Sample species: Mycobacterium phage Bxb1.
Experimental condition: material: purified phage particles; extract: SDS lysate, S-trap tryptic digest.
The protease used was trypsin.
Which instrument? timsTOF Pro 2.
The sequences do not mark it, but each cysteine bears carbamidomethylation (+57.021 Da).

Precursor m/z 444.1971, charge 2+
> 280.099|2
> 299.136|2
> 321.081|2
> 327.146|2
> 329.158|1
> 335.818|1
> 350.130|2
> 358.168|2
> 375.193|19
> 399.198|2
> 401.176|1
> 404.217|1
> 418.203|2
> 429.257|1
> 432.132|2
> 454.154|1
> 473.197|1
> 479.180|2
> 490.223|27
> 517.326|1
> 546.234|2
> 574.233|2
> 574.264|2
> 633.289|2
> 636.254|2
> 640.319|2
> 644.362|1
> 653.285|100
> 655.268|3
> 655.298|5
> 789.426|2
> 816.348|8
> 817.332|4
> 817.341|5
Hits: {"AYYDAER": "99%"}
PTMs: none; Molecular formula: C39H54N10O14; Calculated mass: 886.3821 Da; Matched intensity: 76%; Bonds covered: 4 of 6; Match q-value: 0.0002; Protein: Portal protein (11, Q9B0B0); Protein's organism: Mycobacterium phage; Precursor neutral mass: 886.380 Da; Stretches of unproven order: A5-R7
Assignments:
y5 2+ 327.146
YDA internal 350.130
y3-NH3 358.168
y3 375.193
y4-NH3 473.197
y4 490.223
y5-NH3 636.254
y5 653.285
y6 816.348